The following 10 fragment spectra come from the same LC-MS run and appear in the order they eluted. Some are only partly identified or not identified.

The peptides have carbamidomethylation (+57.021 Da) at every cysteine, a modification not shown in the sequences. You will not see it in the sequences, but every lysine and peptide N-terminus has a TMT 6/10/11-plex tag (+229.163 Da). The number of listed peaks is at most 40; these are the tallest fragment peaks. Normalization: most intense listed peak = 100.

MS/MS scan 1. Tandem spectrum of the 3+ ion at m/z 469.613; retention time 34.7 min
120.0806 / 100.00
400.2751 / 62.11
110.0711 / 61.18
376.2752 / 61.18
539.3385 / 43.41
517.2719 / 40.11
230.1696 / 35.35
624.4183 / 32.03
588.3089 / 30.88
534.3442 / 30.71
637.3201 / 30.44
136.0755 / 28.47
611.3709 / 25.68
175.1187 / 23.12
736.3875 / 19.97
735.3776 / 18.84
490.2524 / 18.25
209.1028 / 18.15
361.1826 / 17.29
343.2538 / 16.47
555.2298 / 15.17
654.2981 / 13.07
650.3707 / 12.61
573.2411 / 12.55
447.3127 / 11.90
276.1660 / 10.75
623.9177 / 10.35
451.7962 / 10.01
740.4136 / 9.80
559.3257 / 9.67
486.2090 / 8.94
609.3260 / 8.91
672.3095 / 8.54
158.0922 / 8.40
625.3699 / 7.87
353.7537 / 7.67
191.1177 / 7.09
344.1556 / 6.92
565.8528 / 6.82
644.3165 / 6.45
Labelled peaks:
376.2752,y1
559.3257,b3
230.1696,tag ion
Peptide call: SLEQSGSLK (fairly high)
Modifications: only the fixed ones
Calculated mass: 1405.8182 Da
Explained intensity: 12%
Precursor neutral mass: 1405.817 Da

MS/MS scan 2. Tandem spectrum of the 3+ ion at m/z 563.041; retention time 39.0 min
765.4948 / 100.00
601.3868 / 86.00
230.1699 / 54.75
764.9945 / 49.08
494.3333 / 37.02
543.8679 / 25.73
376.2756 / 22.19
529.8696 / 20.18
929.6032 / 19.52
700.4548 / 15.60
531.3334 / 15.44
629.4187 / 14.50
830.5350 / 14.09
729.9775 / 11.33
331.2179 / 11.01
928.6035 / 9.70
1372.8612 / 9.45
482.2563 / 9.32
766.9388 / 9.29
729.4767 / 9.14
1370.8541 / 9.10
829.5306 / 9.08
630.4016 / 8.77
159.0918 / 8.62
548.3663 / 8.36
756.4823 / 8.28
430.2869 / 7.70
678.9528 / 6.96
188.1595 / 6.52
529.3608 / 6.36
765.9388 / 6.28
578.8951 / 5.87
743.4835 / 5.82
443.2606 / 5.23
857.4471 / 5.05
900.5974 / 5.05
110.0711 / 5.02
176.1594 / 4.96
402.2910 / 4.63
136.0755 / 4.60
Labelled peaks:
376.2756,y1
601.3868,y3
700.4548,y4
529.3608,y5^2+
578.8951,y6^2+
629.4187,y7^2+
678.9528,y8^2+
331.2179,b1
430.2869,b2
531.3334,b3
630.4016,b4
494.3333,b5^2+
543.8679,b6^2+
402.2910,a2
230.1699,tag ion
Peptide call: TVTVKVPQK (high)
Modifications: only the fixed ones
Calculated mass: 1686.1012 Da
Explained intensity: 48%
Precursor neutral mass: 1686.101 Da

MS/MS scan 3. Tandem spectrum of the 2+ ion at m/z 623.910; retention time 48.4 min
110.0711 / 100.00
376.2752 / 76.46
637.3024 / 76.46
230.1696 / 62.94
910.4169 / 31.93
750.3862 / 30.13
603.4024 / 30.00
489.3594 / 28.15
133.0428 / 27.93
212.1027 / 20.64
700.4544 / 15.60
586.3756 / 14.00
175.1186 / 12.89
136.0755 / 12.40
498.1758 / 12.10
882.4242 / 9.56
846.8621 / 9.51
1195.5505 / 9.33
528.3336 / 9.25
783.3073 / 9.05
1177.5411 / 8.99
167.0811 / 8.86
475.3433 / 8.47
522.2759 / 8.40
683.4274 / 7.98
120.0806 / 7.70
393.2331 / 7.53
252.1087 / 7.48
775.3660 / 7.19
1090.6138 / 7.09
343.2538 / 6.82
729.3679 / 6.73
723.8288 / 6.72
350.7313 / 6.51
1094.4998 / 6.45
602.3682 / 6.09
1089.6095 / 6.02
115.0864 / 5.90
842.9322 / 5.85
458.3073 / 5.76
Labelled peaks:
376.2752,y1
602.3682,b4
683.4274,b5-18
230.1696,tag ion
Peptide call: TSLAVLGK (medium); else RSLGNIK at M+1 (very low)
The fragments do not clearly separate these candidates.
Precursor neutral mass: 1245.805 Da

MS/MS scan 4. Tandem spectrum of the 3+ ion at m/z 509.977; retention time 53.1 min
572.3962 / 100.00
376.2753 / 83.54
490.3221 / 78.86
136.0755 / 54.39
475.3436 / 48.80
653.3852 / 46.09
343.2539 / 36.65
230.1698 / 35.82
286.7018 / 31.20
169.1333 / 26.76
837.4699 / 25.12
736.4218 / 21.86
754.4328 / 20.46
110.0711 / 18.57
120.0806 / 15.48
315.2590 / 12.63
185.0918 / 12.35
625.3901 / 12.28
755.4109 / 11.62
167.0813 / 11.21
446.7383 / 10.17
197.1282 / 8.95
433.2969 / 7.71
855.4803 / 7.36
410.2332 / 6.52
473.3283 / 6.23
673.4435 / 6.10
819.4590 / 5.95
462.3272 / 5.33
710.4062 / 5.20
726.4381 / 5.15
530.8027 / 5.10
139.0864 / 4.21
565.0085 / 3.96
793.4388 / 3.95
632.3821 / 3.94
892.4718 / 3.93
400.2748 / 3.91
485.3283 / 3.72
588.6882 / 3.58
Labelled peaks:
376.2753,y1
475.3436,y2
572.3962,y3
286.7018,y3^2+
673.4435,y4
343.2539,b1
490.3221,b2
653.3852,b3
754.4328,b4
855.4803,b5
736.4218,b4-18
837.4699,b5-18
315.2590,a1
462.3272,a2
625.3901,a3
726.4381,a4
169.1333,int. PV-28
197.1282,int. PV
120.0806,immonium F
136.0755,immonium Y
230.1698,tag ion
Peptide call: IFYTTTPVK (high)
Modifications: only the fixed ones
Calculated mass: 1526.9114 Da
Explained intensity: 84%
Precursor neutral mass: 1526.909 Da

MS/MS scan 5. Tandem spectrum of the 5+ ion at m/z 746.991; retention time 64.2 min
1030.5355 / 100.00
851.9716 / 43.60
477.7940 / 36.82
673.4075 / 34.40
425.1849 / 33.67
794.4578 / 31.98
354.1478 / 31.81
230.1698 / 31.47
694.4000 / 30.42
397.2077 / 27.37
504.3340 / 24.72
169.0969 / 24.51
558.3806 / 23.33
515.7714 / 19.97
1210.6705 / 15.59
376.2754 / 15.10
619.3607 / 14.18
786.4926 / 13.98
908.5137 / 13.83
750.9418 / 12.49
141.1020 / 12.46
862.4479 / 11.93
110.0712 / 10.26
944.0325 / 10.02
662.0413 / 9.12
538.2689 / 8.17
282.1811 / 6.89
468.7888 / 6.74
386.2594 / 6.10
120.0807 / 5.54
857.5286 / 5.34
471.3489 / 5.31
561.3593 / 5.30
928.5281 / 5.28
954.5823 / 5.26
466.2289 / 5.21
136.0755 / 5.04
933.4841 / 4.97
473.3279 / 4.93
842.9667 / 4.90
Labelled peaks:
376.2754,y1
473.3279,y2
928.5281,y7
561.3593,b3
933.4841,prec^4+
110.0712,immonium H
120.0807,immonium F
230.1698,tag ion
Peptide call: AFLMEQDPENDFLVTSHIHLHVPEGATPK (low)
Precursor neutral mass: 3729.919 Da

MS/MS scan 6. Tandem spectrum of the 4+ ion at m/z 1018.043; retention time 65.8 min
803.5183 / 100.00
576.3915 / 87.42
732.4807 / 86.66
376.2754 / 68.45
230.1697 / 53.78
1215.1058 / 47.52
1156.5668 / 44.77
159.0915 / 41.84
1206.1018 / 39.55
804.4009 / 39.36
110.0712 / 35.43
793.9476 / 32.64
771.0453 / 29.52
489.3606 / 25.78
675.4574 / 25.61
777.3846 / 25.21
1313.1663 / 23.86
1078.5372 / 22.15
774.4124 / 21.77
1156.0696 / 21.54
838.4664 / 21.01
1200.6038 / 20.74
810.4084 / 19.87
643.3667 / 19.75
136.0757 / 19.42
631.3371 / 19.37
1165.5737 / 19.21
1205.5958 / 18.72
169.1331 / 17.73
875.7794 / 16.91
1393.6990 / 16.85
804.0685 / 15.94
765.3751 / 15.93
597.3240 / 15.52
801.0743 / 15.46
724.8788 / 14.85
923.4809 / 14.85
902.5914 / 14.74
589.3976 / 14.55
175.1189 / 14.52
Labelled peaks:
376.2754,y1
489.3606,y2
576.3915,y3
675.4574,y4
732.4807,y5
803.5183,y6
902.5914,y7
631.3371,b10^2+
923.4809,b15^2+
1156.0696,b20-18^2+
1205.5958,b21-18^2+
110.0712,immonium H
159.0915,immonium W
230.1697,tag ion
1156.5668,b20-18^2+ M+1
1206.1018,b21-18^2+ M+1
Peptide call: LGVHALSCHGWVLGEHGDSSVPVWSGVNVAGVSLK (fairly high)
Modifications: only the fixed ones
Calculated mass: 4068.1409 Da
Explained intensity: 57%
Precursor neutral mass: 4068.143 Da

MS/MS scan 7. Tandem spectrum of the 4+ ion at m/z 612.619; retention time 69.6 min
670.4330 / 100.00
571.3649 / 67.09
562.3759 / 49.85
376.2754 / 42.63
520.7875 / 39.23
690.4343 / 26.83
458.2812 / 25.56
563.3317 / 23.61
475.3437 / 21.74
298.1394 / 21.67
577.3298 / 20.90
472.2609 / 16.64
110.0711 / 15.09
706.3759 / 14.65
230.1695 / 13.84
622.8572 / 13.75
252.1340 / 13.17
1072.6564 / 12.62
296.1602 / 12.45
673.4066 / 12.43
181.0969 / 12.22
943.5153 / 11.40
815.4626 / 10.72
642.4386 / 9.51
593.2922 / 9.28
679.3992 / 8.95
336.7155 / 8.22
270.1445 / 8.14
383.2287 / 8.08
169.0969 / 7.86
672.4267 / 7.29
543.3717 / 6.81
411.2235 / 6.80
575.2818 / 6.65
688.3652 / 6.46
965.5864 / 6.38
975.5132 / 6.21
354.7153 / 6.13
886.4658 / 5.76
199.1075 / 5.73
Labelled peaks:
376.2754,y1
475.3437,y2
562.3759,y3
690.4343,y4
1072.6564,y8
458.2812,b2
571.3649,b3
670.4330,b4
965.5864,b7
672.4267,y4-18
673.4066,y4-17
336.7155,y4-18^2+
543.3717,a3
642.4386,a4
169.0969,int. PA
181.0969,int. PT-18
199.1075,int. PT
252.1340,int. TPA-18
270.1445,int. TPA
296.1602,int. PPT
298.1394,int. PAE
383.2287,int. IPTA
411.2235,int. PAEI
593.2922,int. PPTPAE
230.1695,tag ion
Peptide call: VELVPPTPAEIPTAIQSVK (high)
Modifications: only the fixed ones
Calculated mass: 2446.4453 Da
Explained intensity: 71%
Precursor neutral mass: 2446.447 Da

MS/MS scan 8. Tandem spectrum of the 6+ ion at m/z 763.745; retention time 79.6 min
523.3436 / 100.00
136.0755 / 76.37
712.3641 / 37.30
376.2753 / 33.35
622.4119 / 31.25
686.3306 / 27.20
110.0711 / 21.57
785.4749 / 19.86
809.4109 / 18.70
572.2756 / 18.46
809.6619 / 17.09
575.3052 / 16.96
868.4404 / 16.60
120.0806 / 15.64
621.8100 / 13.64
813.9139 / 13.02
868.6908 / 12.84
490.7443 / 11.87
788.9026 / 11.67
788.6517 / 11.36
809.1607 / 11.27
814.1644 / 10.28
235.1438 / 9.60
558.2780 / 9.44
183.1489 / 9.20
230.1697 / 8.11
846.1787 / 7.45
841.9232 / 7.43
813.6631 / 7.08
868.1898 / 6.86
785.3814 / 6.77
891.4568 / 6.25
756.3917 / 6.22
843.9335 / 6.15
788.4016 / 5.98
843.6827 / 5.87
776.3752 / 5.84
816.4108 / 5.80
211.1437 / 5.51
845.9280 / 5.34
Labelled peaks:
376.2753,y1
523.3436,y2
622.4119,y3
785.4749,y4
575.3052,b3
712.3641,b4
809.4109,b5
490.7443,b7^2+
572.2756,b8^2+
621.8100,b9^2+
686.3306,b10^2+
785.3814,b12^2+
841.9232,b13^2+
891.4568,b14^2+
816.4108,b21^3+
776.3752,b12-18^2+
183.1489,int. PI-28
211.1437,int. PI
110.0711,immonium H
120.0806,immonium F
136.0755,immonium Y
230.1697,tag ion
Peptide call: VMDHPGNYVEPTIVTGLAHDAPIVHQETFAPILYVFK (fairly high)
Modifications: only the fixed ones
Calculated mass: 4576.4234 Da
Explained intensity: 74%
Precursor neutral mass: 4576.426 Da

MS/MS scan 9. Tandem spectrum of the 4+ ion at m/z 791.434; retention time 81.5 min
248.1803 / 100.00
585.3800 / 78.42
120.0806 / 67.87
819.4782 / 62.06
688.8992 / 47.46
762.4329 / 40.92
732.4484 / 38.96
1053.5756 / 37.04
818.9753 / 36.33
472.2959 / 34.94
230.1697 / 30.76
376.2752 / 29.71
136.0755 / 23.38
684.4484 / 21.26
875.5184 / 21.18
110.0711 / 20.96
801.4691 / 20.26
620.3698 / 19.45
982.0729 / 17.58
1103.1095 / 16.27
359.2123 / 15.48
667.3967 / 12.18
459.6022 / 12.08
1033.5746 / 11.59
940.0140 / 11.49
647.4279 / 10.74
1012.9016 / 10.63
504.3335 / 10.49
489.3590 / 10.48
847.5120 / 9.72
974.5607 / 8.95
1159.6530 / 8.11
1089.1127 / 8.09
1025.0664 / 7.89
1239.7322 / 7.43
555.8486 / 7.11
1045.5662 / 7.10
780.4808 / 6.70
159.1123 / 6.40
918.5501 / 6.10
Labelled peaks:
376.2752,y1
489.3590,y2
647.4279,y4
585.3800,b3
684.4484,b4
847.5120,b5
1159.6530,b8-18
120.0806,immonium F
136.0755,immonium Y
230.1697,tag ion
Peptide call: ILEVYTTQPGVQFYTGNFLDGTLK (fairly high)
Modifications: only the fixed ones
Calculated mass: 3161.7054 Da
Explained intensity: 30%
Precursor neutral mass: 3161.707 Da

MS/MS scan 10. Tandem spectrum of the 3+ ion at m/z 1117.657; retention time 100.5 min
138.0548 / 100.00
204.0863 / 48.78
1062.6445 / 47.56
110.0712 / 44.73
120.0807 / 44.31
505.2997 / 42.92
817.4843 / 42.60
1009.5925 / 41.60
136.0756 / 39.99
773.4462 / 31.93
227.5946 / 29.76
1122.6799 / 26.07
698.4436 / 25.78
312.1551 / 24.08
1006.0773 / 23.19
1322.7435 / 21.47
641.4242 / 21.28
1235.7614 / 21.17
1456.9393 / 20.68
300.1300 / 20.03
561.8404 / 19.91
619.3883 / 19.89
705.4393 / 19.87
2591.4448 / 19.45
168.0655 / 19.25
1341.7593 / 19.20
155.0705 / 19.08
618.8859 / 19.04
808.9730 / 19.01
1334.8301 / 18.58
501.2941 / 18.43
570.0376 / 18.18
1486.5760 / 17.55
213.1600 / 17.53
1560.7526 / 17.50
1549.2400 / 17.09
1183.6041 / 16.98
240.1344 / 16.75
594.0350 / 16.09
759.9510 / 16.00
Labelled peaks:
705.4393,y4
1062.6445,y7
641.4242,b5
698.4436,b6
1009.5925,b9
1122.6799,b10
1235.7614,b11
1334.8301,b12
300.1300,int. NNA
312.1551,int. PVD
120.0807,immonium F
Peptide call: ALGGIGPVDLLVNNAALVIMQPFLEVTK (fairly high)
Modifications: only the fixed ones
Calculated mass: 3349.9453 Da
Explained intensity: 29%
Precursor neutral mass: 3349.949 Da

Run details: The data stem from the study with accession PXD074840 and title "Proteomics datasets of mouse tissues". Organism: Mus musculus. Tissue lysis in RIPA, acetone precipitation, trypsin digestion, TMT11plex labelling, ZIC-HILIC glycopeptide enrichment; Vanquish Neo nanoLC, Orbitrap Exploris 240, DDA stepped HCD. Recorded for this sample: strain: C57BL/6N; sex: male and female mixed in TMT set. The digestion used trypsin. The peptide ions were fragmented by HCD; the mass spectrometer was Orbitrap Exploris 240.